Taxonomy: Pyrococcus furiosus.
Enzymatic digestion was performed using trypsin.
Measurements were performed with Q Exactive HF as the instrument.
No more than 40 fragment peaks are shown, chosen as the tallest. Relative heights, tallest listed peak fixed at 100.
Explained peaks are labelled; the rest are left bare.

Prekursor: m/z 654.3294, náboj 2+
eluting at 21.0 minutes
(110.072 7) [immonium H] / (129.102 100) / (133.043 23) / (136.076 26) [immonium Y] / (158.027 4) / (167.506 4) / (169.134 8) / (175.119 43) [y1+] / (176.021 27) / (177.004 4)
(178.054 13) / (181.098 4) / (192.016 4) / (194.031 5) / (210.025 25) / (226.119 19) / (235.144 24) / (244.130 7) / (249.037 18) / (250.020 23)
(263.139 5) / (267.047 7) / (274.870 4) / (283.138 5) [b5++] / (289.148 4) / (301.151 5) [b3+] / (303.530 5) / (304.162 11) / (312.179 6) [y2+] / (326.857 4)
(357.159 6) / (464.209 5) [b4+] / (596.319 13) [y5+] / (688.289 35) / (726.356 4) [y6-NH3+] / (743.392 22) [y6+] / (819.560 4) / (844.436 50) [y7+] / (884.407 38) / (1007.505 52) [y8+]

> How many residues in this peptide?
Residue count: 11.

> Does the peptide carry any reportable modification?
None to report.

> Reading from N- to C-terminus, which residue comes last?
R = arginine.

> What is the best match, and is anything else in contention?
GDKYTFGNIHR
Confidence: 99%
Alternative assignments: -

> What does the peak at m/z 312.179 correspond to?
The annotation at m/z 312.179 is y2+, which stands for the last 2 residues (HR), charge 1+.

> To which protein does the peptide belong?
DNA-directed RNA polymerase subunit beta (PF1564, Q8U0M3), residues 379 to 389.

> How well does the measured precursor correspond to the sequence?
Using the theoretical m/z of 654.3282, one obtains an error of +1.8 ppm.

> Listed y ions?
y1, y2, y5, y6, y7 and y8.